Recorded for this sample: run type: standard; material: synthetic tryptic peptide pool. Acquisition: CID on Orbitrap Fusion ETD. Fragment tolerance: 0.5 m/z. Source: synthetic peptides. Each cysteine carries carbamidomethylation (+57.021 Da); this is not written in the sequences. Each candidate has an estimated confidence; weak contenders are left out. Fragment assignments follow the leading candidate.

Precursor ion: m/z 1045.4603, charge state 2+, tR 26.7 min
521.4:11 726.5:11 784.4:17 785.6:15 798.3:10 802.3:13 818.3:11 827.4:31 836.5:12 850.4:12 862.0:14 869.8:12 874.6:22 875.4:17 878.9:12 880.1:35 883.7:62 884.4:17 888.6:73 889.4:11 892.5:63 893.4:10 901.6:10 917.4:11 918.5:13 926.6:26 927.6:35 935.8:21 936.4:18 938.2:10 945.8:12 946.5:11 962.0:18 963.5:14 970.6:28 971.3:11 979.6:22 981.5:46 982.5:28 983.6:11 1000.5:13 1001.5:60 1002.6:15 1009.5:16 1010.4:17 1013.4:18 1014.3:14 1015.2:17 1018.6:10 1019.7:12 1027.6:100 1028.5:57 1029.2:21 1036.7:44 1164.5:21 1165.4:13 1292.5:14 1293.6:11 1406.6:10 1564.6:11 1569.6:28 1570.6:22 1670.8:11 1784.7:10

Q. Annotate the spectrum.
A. 521.4 -> y(5); 798.3 -> y(7) +NY; 926.6 -> y(8) +Q; 888.6 -> y(16)++; 945.8 -> y(17)++ +D; 850.4 -> b(8); 1164.5 -> b(11) +NSI; 1292.5 -> b(12) +Q; 1406.6 -> b(13) +N; 1569.6 -> b(14) +Y; 1670.8 -> b(15) +T; 892.5 -> b(16)++ +I; 979.6 -> b(18)++ +SS; 1036.7 -> precursor-H2O++; 1165.4 -> b(11) M+1; 1293.6 -> b(12) M+1; 1570.6 -> b(14) M+1

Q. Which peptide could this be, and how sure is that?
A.
1. AQDPDEGHNSIQNYTISSN (prob. 99%)

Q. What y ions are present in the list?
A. y5, y7, y8, y16 and y17.

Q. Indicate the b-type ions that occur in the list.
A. b8, b11, b12, b13, b14, b15, b16 and b18.

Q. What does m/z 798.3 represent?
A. m/z 798.3 corresponds to y(7), i.e. the last 7 residues (NYTISSN), charge 1+.